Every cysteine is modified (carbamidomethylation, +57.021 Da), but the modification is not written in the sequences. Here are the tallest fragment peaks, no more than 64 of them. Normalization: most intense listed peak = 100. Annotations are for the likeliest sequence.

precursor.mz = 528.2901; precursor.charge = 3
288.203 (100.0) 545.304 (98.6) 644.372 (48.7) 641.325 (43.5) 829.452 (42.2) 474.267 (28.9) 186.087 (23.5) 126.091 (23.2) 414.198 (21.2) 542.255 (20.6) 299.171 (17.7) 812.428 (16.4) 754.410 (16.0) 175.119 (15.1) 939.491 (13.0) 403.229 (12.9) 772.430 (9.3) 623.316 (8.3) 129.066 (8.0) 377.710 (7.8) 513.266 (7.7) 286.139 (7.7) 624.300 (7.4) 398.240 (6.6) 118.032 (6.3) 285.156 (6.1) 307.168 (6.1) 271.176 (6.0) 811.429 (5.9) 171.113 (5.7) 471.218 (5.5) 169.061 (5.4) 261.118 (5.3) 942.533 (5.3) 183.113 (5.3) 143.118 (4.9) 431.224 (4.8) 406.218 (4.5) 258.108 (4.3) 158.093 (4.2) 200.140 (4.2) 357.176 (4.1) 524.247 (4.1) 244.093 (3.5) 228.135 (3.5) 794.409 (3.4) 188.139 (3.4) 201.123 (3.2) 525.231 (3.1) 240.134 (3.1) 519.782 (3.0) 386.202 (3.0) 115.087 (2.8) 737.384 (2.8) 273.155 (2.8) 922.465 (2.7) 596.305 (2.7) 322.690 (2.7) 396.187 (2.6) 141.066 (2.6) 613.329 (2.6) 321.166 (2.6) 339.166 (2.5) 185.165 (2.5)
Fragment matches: {"126.091": "immonium K(ac)-NH3", "129.066": "b2", "143.118": "immonium K(ac)", "158.093": "y1-NH3", "171.113": "int. IG", "175.119": "y1", "186.087": "int. GQ", "200.140": "int. QV-CO", "228.135": "int. QV", "244.093": "b3", "258.108": "int. AAD", "271.176": "y2-NH3", "273.155": "y5++", "285.156": "int. GQV", "286.139": "int. DK(+42.01)", "288.203": "y2", "299.171": "int. K(+42.01)Q", "321.166": "b6++", "322.690": "y6++", "357.176": "int. ADK(+42.01)", "377.710": "b7++", "386.202": "y3-NH3", "396.187": "b4-H2O", "398.240": "int. K(+42.01)QV", "403.229": "y3", "406.218": "b8++", "414.198": "b4", "474.267": "y4", "513.266": "int. DK(+42.01)QV", "519.782": "b10++", "524.247": "b5-H2O", "525.231": "b5-NH3", "542.255": "b5", "545.304": "y5", "613.329": "a6", "623.316": "b6-H2O", "624.300": "b6-NH3", "641.325": "b6", "644.372": "y6", "737.384": "b7-NH3", "754.410": "b7", "772.430": "y7", "794.409": "b8-NH3", "811.429": "b8", "812.428": "y8-NH3", "829.452": "y8", "922.465": "b9-NH3", "939.491": "b9", "942.533": "y9"}
Sequence: GADK(+42.01)QVIGQVAADLR [0.75]; (+42.01)-GADKQVIGQVAADLR [0.05]

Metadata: Conditions of this sample: method: data-dependent acquisition. Proteolysis: trypsin. How were the ions fragmented? By HCD.